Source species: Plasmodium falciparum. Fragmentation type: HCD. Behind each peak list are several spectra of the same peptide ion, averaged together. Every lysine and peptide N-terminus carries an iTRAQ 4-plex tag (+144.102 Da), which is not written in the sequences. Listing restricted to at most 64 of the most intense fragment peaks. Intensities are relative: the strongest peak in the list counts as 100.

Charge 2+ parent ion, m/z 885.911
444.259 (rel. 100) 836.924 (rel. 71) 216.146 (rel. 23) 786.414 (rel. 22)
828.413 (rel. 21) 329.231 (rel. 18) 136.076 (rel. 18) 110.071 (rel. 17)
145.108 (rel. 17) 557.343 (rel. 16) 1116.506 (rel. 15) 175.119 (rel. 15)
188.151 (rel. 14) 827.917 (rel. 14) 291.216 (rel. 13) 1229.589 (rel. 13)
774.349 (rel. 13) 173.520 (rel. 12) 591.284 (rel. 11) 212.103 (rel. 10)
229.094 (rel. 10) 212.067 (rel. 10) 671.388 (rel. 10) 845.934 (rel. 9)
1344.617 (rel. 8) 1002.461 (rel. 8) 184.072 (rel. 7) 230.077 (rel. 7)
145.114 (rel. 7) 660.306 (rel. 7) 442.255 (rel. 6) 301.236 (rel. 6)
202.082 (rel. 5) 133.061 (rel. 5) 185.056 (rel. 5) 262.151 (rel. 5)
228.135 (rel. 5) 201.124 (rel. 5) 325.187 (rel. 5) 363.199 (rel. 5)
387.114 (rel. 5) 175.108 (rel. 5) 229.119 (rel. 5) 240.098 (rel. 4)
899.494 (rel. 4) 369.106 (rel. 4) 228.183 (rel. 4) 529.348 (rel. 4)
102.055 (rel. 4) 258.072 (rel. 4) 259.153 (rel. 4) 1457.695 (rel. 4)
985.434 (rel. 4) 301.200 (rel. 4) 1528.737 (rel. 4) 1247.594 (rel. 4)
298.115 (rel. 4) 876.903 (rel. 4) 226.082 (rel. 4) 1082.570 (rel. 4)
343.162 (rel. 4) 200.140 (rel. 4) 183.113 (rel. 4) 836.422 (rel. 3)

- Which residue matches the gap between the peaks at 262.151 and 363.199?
  The two peaks differ by 101.048; this matches threonine (T), residue mass 101.048.

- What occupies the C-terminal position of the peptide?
  Arginine (R).

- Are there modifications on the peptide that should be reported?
  Yes, this peptide has phosphorylation on S9.

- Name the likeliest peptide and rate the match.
  ALDINDLNS[Phospho]NNTSR
Confidence: confident, 99%

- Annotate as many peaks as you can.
  whole tag	145.11
y1	175.12
a1	188.15
IN-CO internal	200.14
LD-CO internal	201.12
ND-CO internal	202.08
b1	216.15
IN internal	228.14
NN internal	229.09
LD internal	229.12
ND internal	230.08
y2	262.15
a2	301.24
b2	329.23
DIN internal	343.16
y3	363.20
b3	444.26
a4	529.35
b4	557.34
y5	591.28
y6-H3PO4	660.31
b5	671.39
y7-H3PO4	774.35
b6	786.41
parent-H3PO4++	836.92
parent-H2O++	876.90
b7	899.49
y9-H3PO4	1002.46
b9-H3PO4	1082.57
y10-H3PO4	1116.51
y11-H3PO4	1229.59
y12-H3PO4	1344.62
y13-H3PO4	1457.70

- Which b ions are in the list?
  b1, b2, b3, b4, b5, b6 and b7.